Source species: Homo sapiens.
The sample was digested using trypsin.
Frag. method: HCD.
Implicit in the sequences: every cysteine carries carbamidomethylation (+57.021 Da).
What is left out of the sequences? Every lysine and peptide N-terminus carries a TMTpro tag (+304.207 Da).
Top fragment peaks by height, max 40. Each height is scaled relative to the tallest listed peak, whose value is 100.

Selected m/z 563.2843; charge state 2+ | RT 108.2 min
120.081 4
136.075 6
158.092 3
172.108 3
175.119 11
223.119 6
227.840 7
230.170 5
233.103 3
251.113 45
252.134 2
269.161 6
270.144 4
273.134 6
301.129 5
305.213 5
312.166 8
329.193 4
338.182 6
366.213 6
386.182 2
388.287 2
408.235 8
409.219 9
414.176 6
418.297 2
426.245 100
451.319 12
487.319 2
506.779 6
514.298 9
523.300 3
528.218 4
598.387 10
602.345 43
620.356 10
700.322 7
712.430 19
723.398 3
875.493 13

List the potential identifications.
LS(ph)DPPGR
Estimated confidence: confident, 99%

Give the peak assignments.
426.245 y4+; 602.345 b3-H3PO4+; 175.119 y1+; 409.219 y4-NH3+; 514.298 p-H3PO4++; 312.166 y3-NH3+; 408.235 y4-H2O+; 700.322 b3+; 305.213 intact tag; 329.193 y3+; 158.092 y1-NH3+; 487.319 b2-H3PO4+; 418.297 b1+; 252.134 internal PPG

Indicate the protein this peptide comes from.
7SK snRNA methylphosphate capping enzyme (MEPCE, Q7L2J0), residues 100 to 106.